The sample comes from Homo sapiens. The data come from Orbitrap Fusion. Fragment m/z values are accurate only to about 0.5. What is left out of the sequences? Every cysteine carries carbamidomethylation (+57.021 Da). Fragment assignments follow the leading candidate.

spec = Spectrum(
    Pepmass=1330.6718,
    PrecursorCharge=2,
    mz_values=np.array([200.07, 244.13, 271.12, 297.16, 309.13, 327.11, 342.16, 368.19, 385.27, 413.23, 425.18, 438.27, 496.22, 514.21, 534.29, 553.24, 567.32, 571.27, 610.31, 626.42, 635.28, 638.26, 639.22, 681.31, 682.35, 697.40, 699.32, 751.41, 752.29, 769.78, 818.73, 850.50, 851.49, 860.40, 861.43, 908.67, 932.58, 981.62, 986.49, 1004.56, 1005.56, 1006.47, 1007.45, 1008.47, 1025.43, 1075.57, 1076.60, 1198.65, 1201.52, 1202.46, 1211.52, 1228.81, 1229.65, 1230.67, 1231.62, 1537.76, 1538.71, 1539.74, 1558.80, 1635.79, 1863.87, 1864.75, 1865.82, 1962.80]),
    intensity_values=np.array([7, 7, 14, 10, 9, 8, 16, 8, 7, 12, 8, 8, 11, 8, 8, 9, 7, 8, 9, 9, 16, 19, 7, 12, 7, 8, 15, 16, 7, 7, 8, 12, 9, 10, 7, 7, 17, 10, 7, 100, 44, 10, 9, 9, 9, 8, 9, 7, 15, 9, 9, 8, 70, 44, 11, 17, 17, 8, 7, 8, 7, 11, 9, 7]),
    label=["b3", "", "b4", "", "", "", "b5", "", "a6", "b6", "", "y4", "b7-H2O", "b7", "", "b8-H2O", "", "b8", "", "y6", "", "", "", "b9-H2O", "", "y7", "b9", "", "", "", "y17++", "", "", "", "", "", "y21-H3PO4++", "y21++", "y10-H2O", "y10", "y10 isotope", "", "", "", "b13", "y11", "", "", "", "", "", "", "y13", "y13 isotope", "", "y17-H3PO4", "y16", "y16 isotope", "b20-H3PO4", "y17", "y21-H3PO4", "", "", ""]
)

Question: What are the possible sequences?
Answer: GAAAAATGQPGTAPAGT[Phospho]PGAPPLAGMAIVK[Label:13C(6)15N(2)], probability 99%